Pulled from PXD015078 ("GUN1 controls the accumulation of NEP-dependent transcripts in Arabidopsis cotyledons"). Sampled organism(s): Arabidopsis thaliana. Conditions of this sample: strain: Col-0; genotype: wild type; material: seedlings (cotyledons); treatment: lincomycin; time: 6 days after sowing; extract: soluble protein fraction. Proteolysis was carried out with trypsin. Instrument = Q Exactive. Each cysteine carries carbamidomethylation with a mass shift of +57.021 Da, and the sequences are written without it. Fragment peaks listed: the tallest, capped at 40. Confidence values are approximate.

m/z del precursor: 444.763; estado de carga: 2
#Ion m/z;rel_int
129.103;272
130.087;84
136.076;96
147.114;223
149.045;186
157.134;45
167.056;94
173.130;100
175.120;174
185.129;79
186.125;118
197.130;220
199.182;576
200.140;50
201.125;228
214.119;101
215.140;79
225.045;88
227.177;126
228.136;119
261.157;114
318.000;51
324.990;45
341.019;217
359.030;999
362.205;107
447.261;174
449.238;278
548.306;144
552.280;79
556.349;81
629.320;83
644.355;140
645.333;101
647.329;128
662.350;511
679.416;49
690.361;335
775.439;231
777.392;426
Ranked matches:
  ILNVSTNK - near certain, 99%
Formula: C38H69N11O13
Measured neutral mass: 887.511 Da
Peaks accounted for: y1-18 (129.103) | y1-17 (130.087) | y1 (147.114) | a2 (199.182) | b2 (227.177) | y2 (261.157) | y3 (362.205) | y4 (449.238) | y5 (548.306) | y6 (662.350) | y7 (775.439)